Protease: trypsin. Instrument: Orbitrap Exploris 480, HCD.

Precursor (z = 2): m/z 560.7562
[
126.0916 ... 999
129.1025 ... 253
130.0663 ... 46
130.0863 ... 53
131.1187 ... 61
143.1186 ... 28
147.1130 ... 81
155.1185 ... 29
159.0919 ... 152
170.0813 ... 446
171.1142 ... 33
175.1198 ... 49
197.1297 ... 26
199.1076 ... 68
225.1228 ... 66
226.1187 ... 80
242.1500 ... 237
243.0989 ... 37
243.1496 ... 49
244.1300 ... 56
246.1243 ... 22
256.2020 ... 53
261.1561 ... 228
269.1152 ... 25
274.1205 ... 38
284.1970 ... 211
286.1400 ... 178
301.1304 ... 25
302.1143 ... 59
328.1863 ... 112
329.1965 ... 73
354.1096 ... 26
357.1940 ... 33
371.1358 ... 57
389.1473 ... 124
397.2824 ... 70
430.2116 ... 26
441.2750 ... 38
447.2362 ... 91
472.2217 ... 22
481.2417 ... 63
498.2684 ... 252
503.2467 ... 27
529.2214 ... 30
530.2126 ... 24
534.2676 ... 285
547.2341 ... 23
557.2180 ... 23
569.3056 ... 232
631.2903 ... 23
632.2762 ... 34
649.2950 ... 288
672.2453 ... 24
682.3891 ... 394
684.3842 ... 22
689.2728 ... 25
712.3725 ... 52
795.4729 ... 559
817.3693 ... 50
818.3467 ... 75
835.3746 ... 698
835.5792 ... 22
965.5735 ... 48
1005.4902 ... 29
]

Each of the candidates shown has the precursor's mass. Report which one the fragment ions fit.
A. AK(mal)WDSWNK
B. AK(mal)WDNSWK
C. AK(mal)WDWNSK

A; AK(mal)WDSWNK. Matched b and y ion counts: 8 for A, 6 for B and 6 for C.

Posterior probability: 99%
Fragment annotation:
129.1025: y1-H2O
130.0863: y1-NH3
147.1130: y1
159.0919: immonium W
244.1300: y2-NH3
261.1561: y2
269.1152: b2-NH3
286.1400: b2
371.1358: int(WDS-H2O)
389.1473: int(WDS)
430.2116: y3-NH3
447.2362: y3
472.2217: b3
534.2676: y4
631.2903: y5-H2O
649.2950: y5
817.3693: y6-H2O
818.3467: y6-NH3
835.3746: y6